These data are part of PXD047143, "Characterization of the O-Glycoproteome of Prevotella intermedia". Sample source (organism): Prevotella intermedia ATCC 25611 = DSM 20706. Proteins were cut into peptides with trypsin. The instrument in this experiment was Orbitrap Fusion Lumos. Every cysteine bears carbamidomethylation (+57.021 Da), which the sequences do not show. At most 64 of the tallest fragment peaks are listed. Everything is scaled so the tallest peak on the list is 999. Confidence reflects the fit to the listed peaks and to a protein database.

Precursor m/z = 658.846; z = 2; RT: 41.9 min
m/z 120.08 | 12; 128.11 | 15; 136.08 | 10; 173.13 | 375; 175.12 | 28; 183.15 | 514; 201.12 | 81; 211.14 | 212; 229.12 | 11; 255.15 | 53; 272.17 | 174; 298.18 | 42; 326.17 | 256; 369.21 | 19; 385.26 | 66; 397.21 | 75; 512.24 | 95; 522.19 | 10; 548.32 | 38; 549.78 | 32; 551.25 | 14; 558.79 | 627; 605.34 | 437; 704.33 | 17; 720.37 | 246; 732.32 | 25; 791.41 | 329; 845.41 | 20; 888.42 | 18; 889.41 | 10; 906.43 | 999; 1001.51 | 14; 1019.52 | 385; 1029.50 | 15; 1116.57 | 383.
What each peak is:
175.12 → y1
272.17 → y2
385.26 → y3
548.32 → y4
605.34 → y5
720.37 → y6
791.41 → y7
906.43 → y8
1019.52 → y9
1116.57 → y10
558.79 → y10++
201.12 → b2
298.18 → b3
255.15 → y2-NH3
888.42 → y8-H2O
889.41 → y8-NH3
1001.51 → y9-H2O
549.78 → y10-H2O++
173.13 → a2
183.15 → LP-CO internal
211.14 → LP internal
229.12 → LD internal
326.17 → PLD internal
397.21 → PLDA internal
512.24 → PLDAD internal
136.08 → immonium Y
Best match: SLPLDADGYIPR
Match confidence: 99%
PTMs: none
Elemental formula: C59H93N15O19
Matched intensity: 97%
Precursor neutral mass: 1315.677 Da